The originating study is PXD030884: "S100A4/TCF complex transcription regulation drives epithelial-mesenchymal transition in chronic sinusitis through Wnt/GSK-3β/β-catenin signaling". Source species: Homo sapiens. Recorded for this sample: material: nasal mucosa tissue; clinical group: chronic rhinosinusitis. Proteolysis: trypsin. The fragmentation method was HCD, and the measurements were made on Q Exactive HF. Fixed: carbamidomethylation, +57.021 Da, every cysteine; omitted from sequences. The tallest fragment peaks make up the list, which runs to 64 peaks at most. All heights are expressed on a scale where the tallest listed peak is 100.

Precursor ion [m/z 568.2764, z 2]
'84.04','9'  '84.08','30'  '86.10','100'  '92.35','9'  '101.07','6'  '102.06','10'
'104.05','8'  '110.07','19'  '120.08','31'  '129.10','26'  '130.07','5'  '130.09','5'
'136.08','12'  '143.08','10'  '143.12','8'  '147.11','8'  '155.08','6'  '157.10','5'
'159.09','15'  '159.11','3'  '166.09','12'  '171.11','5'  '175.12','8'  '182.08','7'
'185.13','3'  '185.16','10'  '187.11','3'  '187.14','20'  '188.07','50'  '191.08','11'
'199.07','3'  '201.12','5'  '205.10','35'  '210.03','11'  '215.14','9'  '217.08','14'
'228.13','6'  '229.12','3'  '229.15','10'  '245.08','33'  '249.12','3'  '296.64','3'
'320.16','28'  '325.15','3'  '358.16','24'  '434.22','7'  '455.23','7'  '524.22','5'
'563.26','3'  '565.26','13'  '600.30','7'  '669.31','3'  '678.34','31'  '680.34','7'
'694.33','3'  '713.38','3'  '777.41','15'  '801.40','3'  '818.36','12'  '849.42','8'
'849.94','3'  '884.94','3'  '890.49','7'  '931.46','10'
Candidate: unknown
Measured neutral mass: 1134.538 Da